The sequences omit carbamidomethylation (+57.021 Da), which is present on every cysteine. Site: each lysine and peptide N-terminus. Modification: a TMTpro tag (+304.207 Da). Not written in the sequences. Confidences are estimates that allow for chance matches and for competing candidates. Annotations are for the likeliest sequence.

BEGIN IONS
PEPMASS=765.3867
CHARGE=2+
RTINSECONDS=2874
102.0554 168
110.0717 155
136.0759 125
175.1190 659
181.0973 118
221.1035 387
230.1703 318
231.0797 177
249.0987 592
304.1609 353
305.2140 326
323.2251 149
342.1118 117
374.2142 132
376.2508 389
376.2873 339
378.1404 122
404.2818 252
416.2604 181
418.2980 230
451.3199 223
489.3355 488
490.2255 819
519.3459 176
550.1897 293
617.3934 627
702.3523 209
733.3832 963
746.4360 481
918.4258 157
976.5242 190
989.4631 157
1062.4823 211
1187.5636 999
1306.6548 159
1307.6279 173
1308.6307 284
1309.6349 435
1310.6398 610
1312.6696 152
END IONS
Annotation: 733.3832 precursor-CH4SO 2+; 490.2255 y4; 175.1190 y1; 304.1609 y2; 376.2873 a1; 305.2140 intact tag; 404.2818 b1; 1062.4823 y10-CH4SO; 102.0554 imm. E
Best candidate: VM[Oxidation]FVAGDGEER
Probability: 0.90
Modified residues: oxidation on M2
Monoisotopic mass: 1528.7516 Da
Bond coverage: 4 of 10
Neutral mass: 1528.759 Da
Order taken from the database: M2-D7, G8-E9

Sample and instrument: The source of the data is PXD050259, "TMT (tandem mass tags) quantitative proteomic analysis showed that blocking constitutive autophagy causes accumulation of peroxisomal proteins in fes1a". The sample comes from Arabidopsis thaliana. Sample details: material: seedlings; medium: MS solid medium. Protease for the digest: trypsin. Measured on Q Exactive HF (HCD).